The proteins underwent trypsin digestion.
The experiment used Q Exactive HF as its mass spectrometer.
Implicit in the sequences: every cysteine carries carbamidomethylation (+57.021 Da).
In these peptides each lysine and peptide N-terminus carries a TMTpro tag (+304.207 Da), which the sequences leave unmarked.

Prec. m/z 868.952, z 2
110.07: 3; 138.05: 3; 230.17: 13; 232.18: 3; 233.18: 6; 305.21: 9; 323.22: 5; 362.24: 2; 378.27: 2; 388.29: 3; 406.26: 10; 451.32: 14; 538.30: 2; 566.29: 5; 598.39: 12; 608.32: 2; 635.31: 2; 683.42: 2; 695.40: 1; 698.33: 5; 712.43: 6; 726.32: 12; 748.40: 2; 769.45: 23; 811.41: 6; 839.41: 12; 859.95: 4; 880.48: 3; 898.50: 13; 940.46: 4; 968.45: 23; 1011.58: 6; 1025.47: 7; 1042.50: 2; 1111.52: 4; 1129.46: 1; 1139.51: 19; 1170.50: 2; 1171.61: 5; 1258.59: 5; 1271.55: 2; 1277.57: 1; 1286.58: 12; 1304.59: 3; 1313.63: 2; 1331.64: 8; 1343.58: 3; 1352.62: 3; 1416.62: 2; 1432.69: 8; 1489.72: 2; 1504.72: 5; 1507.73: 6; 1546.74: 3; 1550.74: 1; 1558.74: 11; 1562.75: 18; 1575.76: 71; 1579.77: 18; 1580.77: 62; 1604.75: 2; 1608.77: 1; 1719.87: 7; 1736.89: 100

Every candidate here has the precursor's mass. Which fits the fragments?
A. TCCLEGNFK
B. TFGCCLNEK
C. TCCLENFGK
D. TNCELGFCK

(A)

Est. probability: 0.99
Ion assignments:
305.21 tag ion
378.27 a1
406.26 b1
451.32 y1
538.30 a2
566.29 b2
598.39 y2
695.40 y3-NH3
698.33 a3
712.43 y3
726.32 b3
769.45 y4
811.41 a4
839.41 b4
859.95 prec-H2O^2
880.48 y5-H2O
898.50 y5
940.46 a5
968.45 b5
1011.58 y6
1025.47 b6
1111.52 a7
1139.51 b7
1171.61 y7
1258.59 a8
1286.58 b8
1313.63 y8-H2O
1331.64 y8
1736.89 prec